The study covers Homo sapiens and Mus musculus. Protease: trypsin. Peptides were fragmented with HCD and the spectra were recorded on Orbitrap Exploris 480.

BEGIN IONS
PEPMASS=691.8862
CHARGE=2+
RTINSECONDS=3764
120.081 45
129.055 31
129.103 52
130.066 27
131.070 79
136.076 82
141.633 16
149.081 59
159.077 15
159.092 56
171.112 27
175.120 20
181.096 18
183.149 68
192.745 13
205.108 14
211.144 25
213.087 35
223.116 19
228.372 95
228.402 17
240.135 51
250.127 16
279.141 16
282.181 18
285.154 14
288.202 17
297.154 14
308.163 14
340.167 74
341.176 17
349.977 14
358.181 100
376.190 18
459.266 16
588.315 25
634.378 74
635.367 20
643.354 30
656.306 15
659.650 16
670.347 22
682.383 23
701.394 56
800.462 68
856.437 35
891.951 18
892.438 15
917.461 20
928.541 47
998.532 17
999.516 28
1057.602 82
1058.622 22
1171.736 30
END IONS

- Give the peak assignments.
  175.120 (y1 +R), 459.266 (y4 +GIN), 588.315 (y5 +E), 701.394 (y6 +I), 800.462 (y7 +V), 928.541 (y8 +K), 1057.602 (y9 +E), 634.378 (y11 2+ +PI), 213.087 (b2 +DP), 682.383 (b6), 308.163 (b3-H2O), 285.154 (int. GIN)

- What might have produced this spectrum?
  #1 DPIEKVIEGINR, probability 99%

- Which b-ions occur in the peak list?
  b2 and b6.

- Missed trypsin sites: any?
  1 in total, after K5.

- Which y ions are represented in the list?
  y1, y4, y5, y6, y7, y8, y9 and y11.

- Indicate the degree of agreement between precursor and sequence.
  Error +1.0 ppm vs. calculated m/z 691.8855.